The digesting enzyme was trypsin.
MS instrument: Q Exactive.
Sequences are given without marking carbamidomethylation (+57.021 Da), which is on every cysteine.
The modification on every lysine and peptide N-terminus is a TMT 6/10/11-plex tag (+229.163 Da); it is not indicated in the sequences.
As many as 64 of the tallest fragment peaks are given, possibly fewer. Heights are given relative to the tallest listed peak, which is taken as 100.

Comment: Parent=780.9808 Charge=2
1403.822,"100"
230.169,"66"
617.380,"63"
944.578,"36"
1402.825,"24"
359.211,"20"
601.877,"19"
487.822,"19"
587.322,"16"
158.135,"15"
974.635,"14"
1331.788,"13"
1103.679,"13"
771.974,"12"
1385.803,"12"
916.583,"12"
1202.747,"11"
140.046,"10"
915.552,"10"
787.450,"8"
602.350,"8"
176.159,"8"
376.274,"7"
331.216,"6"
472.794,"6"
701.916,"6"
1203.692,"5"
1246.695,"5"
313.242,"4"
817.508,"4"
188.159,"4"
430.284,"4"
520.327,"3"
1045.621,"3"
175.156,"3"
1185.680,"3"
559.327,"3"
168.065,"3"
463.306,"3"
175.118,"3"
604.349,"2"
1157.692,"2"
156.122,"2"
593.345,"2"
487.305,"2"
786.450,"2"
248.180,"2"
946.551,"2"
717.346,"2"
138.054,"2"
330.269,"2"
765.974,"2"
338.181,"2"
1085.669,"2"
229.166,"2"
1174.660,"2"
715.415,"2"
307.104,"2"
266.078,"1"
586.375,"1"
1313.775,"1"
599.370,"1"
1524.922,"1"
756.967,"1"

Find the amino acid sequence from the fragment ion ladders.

The neutral mass calculated from the precursor m/z 780.9808 and charge 2+ is 1559.947 Da.

Take water plus a proton (19.018) as the start and read the y series from the C-terminus:
y1 376.274: +357.256 = K(+229.16)
y2 463.306: +87.032 = S
y3 520.327: +57.021 = G
y4 617.380: +97.053 = P
y5 974.635: +357.255 = K(+229.16)
y6 1103.679: +129.044 = E
y7 1202.747: +99.068 = V
What remains between the final y ion and the whole peptide (MH+)? 358.21 = E with the terminal +229.16

Start at 1.007 (a proton) and follow the b series from the N-terminus:
b1 359.211: +358.204 = E with the terminal +229.16
b3 587.322: +228.111 = a gap that could be D + L/I, or E + V, or M + P
b4 944.578: +357.256 = K(+229.16)
b? 1185.680: +241.102 = a gap of unknown composition
From the last b ion to the whole peptide (MH+, less water): 357.26 = K(+229.16)

So the match is EVEKPGSK, and its mass works out to 1559.949 Da.

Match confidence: very strong
Explained peaks: 230.169 is tag ion, 331.216 is a1, 359.211 is b1, 376.274 is y1, 430.284 is a2, 463.306 is y2, 472.794 is b4²⁺, 487.305 is internal-EK, 487.822 is y5²⁺, 520.327 is y3, 559.327 is a3, 586.375 is internal-VEK, 587.322 is b3, 593.345 is b7²⁺, 599.370 is y4-H2O, 601.877 is y7²⁺, 617.380 is y4, 771.974 is prec-H2O²⁺, 916.583 is a4, 944.578 is b4, 974.635 is y5, 1085.669 is y6-H2O, 1103.679 is y6, 1157.692 is a7, 1185.680 is b7, 1202.747 is y7